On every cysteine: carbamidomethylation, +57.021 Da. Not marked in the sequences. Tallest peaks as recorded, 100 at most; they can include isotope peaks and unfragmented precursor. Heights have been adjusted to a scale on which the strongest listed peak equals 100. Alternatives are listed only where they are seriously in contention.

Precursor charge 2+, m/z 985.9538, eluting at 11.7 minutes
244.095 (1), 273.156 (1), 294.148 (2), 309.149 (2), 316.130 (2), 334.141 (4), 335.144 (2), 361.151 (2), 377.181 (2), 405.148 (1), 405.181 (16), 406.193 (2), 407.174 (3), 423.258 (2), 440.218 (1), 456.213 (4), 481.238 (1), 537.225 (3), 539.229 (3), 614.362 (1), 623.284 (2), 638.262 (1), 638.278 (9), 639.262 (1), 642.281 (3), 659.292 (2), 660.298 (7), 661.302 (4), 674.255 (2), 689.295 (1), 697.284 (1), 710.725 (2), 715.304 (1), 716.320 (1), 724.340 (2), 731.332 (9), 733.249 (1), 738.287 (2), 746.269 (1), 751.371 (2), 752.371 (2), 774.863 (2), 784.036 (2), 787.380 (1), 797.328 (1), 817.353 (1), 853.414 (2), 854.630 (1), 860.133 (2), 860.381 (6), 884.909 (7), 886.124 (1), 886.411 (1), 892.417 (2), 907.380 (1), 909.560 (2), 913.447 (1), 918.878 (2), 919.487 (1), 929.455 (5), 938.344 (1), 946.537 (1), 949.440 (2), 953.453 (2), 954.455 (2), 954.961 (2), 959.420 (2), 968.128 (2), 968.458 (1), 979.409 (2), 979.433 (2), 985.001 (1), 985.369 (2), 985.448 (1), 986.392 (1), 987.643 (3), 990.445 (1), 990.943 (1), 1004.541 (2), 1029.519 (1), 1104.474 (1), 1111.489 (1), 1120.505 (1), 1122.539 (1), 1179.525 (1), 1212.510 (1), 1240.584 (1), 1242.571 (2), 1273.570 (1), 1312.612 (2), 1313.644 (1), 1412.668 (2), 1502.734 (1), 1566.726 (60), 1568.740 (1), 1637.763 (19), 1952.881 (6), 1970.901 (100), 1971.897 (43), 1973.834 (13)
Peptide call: TTMAPGTAEGTTTITQDM[Oxidation]K, 99%
Modified residues: oxidation on M18
Molecular formula: C79H135N21O33S2
Precursor mass error: -2.1 ppm
Explained intensity: 71%
Backbone bonds with an ion: 12 of 18
From protein: Outer membrane autotransporter barrel domain protein (Amuc_0687, B2UPY9)
Position in protein: 639-657
Observed mass: 1969.893 Da
Specificity: one end was not made by the enzyme
Residues the ladder does not order: P5-G6, G10-T11, Q16-D17, M18-K19
Matched peaks: 294.148 -> y2; 316.130 -> b3-H2O; 334.141 -> b3; 335.144 -> b3 M+1; 377.181 -> a4; 405.181 -> b4; 537.225 -> y4; 638.278 -> y5; 642.281 -> b7-H2O; 660.298 -> b7; 661.302 -> b7 M+1; 731.332 -> b8; 751.371 -> y6; 752.371 -> y6 M+1; 774.863 -> y15-H2O++; 860.381 -> b9; 884.909 -> y17++; 953.453 -> y8; 954.455 -> y8 M+1; 1240.584 -> y11; 1412.668 -> y13; 1502.734 -> y15-CH4SO; 1566.726 -> y15; 1637.763 -> y16; 1970.901 -> p; 1971.897 -> p M+1

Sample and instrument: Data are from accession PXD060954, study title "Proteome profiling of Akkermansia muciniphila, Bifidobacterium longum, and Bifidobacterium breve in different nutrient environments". The sample was obtained from Akkermansia muciniphila ATCC BAA-835. The study asks how glycans shape growth and protein expression of Akkermansia muciniphila, Bifidobacterium breve and Bifidobacterium longum in monoculture and pairwise co-culture. Cultures were grown anaerobically for 24 h in BHI base medium alone or with glucose + N-acetylglucosamine, mucin or arabinoxylan, with three biological replicates each, and analysed by label-free proteomics. Sample conditions: strain: ATCC BAA-835; treatment: monoculture; medium: BHI base medium; material: cell pellet; time: 24 h. Protein cleavage by trypsin. Instrument used: timsTOF Pro.